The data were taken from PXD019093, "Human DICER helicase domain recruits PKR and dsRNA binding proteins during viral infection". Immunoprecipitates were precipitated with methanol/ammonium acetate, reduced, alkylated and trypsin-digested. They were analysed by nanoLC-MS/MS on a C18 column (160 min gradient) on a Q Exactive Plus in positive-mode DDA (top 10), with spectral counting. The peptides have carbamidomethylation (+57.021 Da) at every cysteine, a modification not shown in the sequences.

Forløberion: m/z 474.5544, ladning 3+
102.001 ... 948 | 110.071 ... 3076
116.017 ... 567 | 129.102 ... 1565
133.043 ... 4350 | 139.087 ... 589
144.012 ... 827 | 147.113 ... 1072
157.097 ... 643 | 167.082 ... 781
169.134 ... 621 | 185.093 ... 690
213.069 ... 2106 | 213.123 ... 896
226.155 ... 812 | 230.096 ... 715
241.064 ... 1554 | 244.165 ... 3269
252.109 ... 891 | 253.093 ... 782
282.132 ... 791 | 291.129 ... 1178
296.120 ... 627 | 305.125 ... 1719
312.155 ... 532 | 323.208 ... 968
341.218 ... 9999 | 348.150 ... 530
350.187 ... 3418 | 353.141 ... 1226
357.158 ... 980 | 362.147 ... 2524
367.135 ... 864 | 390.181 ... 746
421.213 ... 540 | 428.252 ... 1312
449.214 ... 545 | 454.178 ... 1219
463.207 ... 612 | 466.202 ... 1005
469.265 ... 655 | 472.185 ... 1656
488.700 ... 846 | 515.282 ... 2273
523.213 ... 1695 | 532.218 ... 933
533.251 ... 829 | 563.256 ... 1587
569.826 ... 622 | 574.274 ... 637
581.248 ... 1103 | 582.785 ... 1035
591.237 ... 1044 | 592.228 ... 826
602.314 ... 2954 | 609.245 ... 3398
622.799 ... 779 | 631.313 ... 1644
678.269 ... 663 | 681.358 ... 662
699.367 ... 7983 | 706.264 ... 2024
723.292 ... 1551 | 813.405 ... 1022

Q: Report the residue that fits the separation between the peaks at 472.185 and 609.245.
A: With a residue mass of 137.059, histidine (H) matches the gap of 137.060.

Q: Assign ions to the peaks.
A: 147.11 -> y1 +K | 244.17 -> y2 +P | 341.22 -> y3 +P | 428.25 -> y4 +S | 515.28 -> y5 +S | 602.31 -> y6 +S | 699.37 -> y7 +P | 350.19 -> y7(2+) | 813.41 -> y8 +N | 533.25 -> y10(2+) +DH | 582.79 -> y11(2+) +V | 631.31 -> y12(2+) +P | 421.21 -> y12(3+) | 357.16 -> b3 +CPV | 472.19 -> b4 +D | 609.25 -> b5 +H | 305.13 -> b5(2+) | 723.29 -> b6 +N | 362.15 -> b6(2+) | 129.10 -> y1-H2O | 226.16 -> y2-H2O | 323.21 -> y3-H2O | 681.36 -> y7-H2O | 574.27 -> y11-NH3(2+) | 622.80 -> y12-NH3(2+) | 591.24 -> b5-H2O | 296.12 -> b5-H2O(2+) | 706.26 -> b6-NH3 | 353.14 -> b6-H2O(2+) | 488.70 -> b9-H2O(2+) | 532.22 -> b10-H2O(2+) | 133.04 -> a1 | 230.10 -> a2 | 581.25 -> a5 | 157.10 -> PS-CO internal | 167.08 -> PS-H2O internal | 185.09 -> PS internal | 252.11 -> HN internal | 253.09 -> DH internal | 312.16 -> PVD internal | 367.14 -> DHN internal | 449.21 -> PVDH internal | 466.20 -> VDHN internal | 563.26 -> PVDHN internal | 110.07 -> imm H

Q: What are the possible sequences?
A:
1. CPVDHNPSSSPPK	99%